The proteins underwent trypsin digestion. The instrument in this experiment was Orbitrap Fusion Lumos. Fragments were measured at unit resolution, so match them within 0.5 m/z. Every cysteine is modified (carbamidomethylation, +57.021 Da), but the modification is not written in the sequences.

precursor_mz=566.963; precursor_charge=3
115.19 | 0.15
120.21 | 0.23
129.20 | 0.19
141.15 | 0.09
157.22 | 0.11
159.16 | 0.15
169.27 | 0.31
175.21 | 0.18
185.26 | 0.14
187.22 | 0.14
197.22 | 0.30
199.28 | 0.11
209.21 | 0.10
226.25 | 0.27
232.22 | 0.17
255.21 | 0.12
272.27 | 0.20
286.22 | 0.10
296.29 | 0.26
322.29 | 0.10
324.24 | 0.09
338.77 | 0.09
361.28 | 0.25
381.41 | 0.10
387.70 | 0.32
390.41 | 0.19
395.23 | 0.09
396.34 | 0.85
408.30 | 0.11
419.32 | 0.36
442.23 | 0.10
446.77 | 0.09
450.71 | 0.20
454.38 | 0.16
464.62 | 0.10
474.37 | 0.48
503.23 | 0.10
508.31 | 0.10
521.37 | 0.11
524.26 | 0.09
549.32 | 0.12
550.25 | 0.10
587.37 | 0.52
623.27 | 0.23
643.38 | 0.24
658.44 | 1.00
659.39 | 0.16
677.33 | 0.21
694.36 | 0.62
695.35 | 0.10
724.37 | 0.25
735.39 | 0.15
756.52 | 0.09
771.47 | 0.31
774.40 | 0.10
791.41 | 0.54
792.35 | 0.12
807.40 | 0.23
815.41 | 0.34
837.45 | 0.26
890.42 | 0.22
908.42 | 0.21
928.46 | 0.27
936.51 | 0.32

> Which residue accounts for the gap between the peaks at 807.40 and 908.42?
The two peaks differ by 101.02; this matches threonine (T), residue mass 101.05.

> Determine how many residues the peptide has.
It has 14 residues.

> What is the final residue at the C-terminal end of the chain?
Arginine, i.e. R.

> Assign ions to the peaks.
[(175.21, "y1 +R"), (419.32, "y3 +FP"), (791.41, "y6 +PQF"), (396.34, "y6++"), (446.77, "y7++ +T"), (623.27, "b5"), (807.40, "b7 +AL"), (908.42, "b8 +T"), (774.40, "y6-NH3"), (395.23, "b7-H2O++"), (890.42, "b8-H2O"), (272.27, "y2 or a3"), (503.23, "y8++ or b9++"), (677.33, "y5-NH3 or b6-NH3"), (694.36, "y5 or b6"), (120.21, "Imm-F"), (792.35, "y6 isotope")]

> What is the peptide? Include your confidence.
* ADLWHALTPQFFPR (prob. 99%)

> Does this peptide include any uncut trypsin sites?
No.

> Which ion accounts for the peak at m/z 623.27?
The signal at m/z 623.27 is annotated b5: the first 5 residues (ADLWH), charge 1+.

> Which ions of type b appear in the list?
b5, b7 and b8.